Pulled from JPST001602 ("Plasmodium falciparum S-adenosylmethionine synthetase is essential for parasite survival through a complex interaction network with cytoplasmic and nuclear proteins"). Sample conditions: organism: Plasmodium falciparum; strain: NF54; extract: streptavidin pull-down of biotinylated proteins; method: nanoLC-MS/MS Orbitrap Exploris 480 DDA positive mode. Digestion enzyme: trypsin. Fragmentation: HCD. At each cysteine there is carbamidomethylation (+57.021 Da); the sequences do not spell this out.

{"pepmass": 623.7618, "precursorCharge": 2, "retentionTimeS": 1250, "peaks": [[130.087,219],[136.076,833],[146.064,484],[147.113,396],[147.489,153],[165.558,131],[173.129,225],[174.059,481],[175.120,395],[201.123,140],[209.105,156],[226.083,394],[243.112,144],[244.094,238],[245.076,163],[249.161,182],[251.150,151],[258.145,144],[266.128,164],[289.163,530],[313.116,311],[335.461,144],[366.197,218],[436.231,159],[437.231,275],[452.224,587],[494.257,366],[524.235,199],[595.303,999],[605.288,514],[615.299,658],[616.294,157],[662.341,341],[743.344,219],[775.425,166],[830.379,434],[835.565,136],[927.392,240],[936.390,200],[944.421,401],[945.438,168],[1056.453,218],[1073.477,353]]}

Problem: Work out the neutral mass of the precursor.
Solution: Subtract 1.00728 from the m/z and multiply the result by 2: 1245.509 Da.

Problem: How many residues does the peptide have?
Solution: Number of residues: 9.

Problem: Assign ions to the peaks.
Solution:
175.120 → y_1 +R
289.163 → y_2 +N
452.224 → y_3 +Y
615.299 → y_4 +Y
743.344 → y_5 +Q
830.379 → y_6 +S
944.421 → y_7 +N
1073.477 → y_8 +E
174.059 → b_1 +[+42.0106]-M
927.392 → y_7-NH3
1056.453 → y_8-NH3
146.064 → a_1
226.083 → int. EN-H2O
244.094 → int. EN
136.076 → imm Y

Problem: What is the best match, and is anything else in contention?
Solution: [+42.0106]-MENSQYYNR
Certainty: 99%